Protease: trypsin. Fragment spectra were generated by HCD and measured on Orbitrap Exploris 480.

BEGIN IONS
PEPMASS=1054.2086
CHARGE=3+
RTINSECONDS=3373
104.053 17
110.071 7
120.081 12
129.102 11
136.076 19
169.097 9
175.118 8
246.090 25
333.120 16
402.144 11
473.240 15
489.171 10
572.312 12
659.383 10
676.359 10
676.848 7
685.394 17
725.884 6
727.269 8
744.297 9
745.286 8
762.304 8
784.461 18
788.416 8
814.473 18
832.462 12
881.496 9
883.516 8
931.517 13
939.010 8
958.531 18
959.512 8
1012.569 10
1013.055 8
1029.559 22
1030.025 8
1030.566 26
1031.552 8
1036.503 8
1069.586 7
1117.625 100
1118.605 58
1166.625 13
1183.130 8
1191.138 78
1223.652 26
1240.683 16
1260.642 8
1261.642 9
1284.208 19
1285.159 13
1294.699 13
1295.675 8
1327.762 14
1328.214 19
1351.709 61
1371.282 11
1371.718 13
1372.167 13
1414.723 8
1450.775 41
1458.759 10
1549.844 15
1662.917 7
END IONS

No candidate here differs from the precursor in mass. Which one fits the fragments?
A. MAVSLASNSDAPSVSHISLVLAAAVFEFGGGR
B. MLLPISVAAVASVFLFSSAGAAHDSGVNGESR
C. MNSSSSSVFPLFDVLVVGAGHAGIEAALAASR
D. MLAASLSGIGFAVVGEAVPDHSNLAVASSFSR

Option C.

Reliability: 0.99
What each peak is: 104.053 = imm M, 110.071 = imm H, 120.081 = imm F, 175.118 = y1, 246.090 = b2, 333.120 = b3, 402.144 = b4-H2O, 473.240 = internal PLFD, 489.171 = b5-H2O, 659.383 = y7, 676.359 = y15^2, 685.394 = internal PLFDVL, 725.884 = y16^2, 762.304 = b8-H2O, 788.416 = y8, 881.496 = y19^2, 883.516 = y9-H2O, 939.010 = y20^2, 958.531 = y10, 1012.569 = y21^2, 1029.559 = y11, 1030.566 = y11+i, 1117.625 = y23^2, 1166.625 = y12, 1191.138 = y24^2, 1223.652 = y13, 1240.683 = y25^2, 1284.208 = y26^2, 1294.699 = y14, 1351.709 = y15, 1414.723 = b29^2, 1450.775 = y16, 1549.844 = y17, 1662.917 = y18